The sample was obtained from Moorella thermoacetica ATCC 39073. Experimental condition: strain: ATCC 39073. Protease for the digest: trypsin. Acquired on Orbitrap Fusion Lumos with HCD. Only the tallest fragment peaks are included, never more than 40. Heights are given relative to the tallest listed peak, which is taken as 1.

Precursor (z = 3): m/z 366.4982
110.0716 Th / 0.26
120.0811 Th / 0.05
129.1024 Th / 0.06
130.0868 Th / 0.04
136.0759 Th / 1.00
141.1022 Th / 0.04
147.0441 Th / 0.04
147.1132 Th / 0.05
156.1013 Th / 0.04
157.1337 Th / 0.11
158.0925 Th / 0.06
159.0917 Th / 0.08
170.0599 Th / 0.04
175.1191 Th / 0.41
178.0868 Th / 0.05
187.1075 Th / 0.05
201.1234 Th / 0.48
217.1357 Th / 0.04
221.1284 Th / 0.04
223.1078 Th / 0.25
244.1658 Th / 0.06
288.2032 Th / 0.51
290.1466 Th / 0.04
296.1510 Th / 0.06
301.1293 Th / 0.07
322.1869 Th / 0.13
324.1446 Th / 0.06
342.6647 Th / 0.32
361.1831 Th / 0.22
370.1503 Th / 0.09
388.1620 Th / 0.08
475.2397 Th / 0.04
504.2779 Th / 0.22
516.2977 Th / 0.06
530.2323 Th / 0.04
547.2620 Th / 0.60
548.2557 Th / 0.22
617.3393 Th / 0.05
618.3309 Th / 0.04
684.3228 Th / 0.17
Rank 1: YSYHWADR
ID confidence: near certain, 99%
Elemental formula: C51H64N14O14 | Monoisotopic mass: 1096.4726 Da | Precursor error: +0.1 ppm | Intensity explained: 61% | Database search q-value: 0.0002 | Precursor neutral mass: 1096.473 Da | Order not shown by the fragments: Y1-Y3
Peak annotations:
imm(H)	110.0716
imm(Y)	136.0759
y(1)-NH3+	158.0925
imm(W)	159.0917
y(1)+	175.1191
a(2)+	223.1078
y(2)+	290.1466
internal HW-CO	296.1510
internal YH	301.1293
internal HW	324.1446
y(5)++	342.6647
y(3)+	361.1831
internal SYH-H2O	370.1503
internal SYH	388.1620
y(4)-NH3+	530.2323
y(4)+	547.2620
y(5)+	684.3228